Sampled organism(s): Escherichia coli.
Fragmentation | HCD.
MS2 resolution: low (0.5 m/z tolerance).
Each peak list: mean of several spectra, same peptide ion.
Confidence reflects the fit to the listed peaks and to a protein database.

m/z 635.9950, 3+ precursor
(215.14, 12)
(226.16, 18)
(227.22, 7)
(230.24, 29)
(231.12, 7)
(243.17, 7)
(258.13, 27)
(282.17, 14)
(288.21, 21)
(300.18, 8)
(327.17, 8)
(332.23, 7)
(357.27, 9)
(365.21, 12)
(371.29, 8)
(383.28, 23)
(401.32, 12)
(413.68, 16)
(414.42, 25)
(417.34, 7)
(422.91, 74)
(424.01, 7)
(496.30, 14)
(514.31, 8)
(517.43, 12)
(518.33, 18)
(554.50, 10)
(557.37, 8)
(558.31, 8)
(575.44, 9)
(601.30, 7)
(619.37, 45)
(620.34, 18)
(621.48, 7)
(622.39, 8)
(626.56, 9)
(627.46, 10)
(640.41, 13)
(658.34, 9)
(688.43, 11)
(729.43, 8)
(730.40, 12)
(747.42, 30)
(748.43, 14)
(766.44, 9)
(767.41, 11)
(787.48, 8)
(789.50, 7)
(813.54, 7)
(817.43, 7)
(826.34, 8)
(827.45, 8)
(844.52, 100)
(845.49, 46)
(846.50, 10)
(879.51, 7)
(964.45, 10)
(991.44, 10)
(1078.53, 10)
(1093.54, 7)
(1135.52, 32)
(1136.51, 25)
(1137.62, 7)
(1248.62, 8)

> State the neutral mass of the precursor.
It comes to 1904.963 Da, via (m/z − 1.00728) × 3.

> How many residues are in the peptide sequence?
Residues: 17.

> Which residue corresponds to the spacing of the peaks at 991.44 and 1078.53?
The distance between the peaks is 87.09, which fits the residue mass of serine (S), 87.03.

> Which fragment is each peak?
288.21: y2 | 417.34: y3 | 518.33: y4 | 619.37: y5 | 747.42: y6 | 844.52: y7 | 422.91: y7(2+) | 991.44: y8 | 496.30: y8(2+) | 1078.53: y9 | 1135.52: y10 | 1248.62: y11 | 258.13: b2 | 557.37: b5 | 658.34: b6 | 601.30: y5-H2O | 729.43: y6-H2O | 730.40: y6-NH3 | 767.41: y14-H2O(2+) | 640.41: b6-H2O | 230.24: a2 | 327.17: a3 | 620.34: y5+i | 748.43: y6+i | 845.49: y7+i | 1136.51: y10+i

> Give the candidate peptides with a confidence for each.
AWPTTTIGSFPQTTEIR, probability 99%

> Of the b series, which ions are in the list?
b2, b5 and b6.

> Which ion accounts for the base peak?
Ion: y7. m/z: 844.52. Corresponds to the last 7 residues (PQTTEIR), charge 1+.

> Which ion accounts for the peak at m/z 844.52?
The peak at m/z 844.52 is assigned to y7, which represents the last 7 residues (PQTTEIR), charge 1+.

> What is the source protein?
5-methyltetrahydropteroyltriglutamate--homocysteine methyltransferase (metE, P25665), residues 425 to 441.